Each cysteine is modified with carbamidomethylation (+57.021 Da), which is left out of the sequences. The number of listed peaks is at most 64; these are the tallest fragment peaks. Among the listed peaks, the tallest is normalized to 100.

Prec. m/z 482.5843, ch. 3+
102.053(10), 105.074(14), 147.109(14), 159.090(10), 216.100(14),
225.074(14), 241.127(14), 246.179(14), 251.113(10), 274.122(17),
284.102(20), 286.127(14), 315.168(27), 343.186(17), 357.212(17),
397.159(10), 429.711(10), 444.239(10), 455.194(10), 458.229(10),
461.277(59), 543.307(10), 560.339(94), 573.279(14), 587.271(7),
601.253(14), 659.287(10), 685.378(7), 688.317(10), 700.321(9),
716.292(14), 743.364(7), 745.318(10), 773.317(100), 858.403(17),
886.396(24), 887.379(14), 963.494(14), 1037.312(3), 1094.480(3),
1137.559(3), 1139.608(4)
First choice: DWREEGIVSQVK
Conf.: strong, 90%
Other contenders: none
PTMs: none
Theoretical neutral mass: 1444.7310 Da
Bond coverage: 5 of 11
Residues the ladder does not order: D1-E5, S9-Q10, V11-K12
Fragment matches: 159.090 -> W immonium | 246.179 -> y2 | 274.122 -> a2 | 284.102 -> b2-H2O | 343.186 -> int(WR) | 357.212 -> y3-NH3 | 444.239 -> y4-NH3 | 461.277 -> y4 | 543.307 -> y5-NH3 | 560.339 -> y5 | 716.292 -> b5 | 745.318 -> a6 | 773.317 -> b6 | 858.403 -> a7 | 886.396 -> b7

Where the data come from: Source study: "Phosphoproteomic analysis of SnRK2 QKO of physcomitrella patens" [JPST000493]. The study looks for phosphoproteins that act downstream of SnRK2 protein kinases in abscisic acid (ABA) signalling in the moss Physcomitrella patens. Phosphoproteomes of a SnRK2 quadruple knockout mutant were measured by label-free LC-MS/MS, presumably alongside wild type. Sample conditions: organism: Physcomitrella patens. Digestion enzyme: trypsin. Spectra from TripleTOF 5600.